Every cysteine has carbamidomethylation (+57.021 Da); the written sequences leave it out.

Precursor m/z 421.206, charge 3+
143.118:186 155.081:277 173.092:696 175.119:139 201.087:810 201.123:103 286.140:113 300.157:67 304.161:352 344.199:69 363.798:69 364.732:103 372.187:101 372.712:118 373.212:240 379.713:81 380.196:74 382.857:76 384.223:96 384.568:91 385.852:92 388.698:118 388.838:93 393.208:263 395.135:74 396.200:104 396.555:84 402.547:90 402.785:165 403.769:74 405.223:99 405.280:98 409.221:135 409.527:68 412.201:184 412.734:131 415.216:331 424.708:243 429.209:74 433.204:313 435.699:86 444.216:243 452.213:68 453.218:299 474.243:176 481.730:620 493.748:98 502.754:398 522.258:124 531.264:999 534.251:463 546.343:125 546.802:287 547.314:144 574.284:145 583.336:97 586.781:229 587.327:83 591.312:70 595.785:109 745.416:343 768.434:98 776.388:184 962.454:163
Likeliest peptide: AEVGEK[+114.0429]TEER (0.99)
Molecular formula: C50H84N16O22 | Bond coverage: 9 of 9 | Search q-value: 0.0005 | Protein's organism: Homo sapiens | Observed mass: 1260.596 Da | Order taken from the database: none
Matched peaks:
y8^2 531.264
b2 201.087
a2 173.092
y7^2 481.730
y4 534.251
y2 304.161
y3 433.204
y6^2 453.218
y6-H2O^2 444.216
y9-H2O^2 586.781
y5 776.388
y7 962.454
y1 175.119
y8-H2O^2 522.258
y5^2 388.698
int. EVG 286.140
y9^2 595.785
int. EK[+114.0429] 372.187
int. GEK[+114.0429] 429.209
b3 300.157

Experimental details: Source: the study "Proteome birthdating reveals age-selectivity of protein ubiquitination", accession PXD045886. Sample: Homo sapiens. Sample conditions: treatment: vehicle (DMSO). Enzymatic digestion was performed using trypsin. These are HCD spectra acquired on Orbitrap Fusion Lumos.